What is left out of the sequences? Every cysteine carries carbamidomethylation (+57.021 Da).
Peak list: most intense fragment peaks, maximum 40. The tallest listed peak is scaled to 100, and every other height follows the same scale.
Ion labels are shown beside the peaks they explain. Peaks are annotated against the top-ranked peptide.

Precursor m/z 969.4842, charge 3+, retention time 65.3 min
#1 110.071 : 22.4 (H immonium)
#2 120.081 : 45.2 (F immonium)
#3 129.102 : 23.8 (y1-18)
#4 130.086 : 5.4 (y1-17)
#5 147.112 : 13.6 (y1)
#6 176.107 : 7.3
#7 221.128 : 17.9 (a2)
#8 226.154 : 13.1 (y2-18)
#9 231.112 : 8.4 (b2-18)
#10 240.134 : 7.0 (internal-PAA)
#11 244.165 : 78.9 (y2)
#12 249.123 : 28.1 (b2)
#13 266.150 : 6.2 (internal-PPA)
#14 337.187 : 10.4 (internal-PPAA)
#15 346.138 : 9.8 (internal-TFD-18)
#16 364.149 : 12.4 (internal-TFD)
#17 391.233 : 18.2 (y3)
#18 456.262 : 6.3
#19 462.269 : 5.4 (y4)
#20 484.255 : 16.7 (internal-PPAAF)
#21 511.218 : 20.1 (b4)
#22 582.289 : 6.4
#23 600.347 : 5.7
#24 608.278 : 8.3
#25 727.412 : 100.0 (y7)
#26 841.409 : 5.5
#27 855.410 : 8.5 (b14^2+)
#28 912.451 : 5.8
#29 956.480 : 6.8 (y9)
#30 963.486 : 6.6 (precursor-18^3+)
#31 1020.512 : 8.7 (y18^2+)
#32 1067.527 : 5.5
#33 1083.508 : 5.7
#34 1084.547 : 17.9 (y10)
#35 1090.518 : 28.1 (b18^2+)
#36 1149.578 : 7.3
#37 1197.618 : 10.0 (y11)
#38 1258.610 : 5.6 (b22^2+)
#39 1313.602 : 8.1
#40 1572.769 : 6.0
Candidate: FTFDVEKSEIQTFHLQNDPPAAFPK
Assignment confidence: 95%
Elemental formula: C135H196N32O40
Precursor mass error: +0.7 ppm
Matched intensity: 88%
From protein: Sperm-associated antigen 4 protein (SPAG4, Q9NPE6)
Location: 374-398

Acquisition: Biological source: Homo sapiens. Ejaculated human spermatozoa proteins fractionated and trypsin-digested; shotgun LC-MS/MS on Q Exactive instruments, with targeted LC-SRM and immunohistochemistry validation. Sample details: material: ejaculated spermatozoa. Proteins were proteolysed with trypsin. Note that fragmentation was by HCD.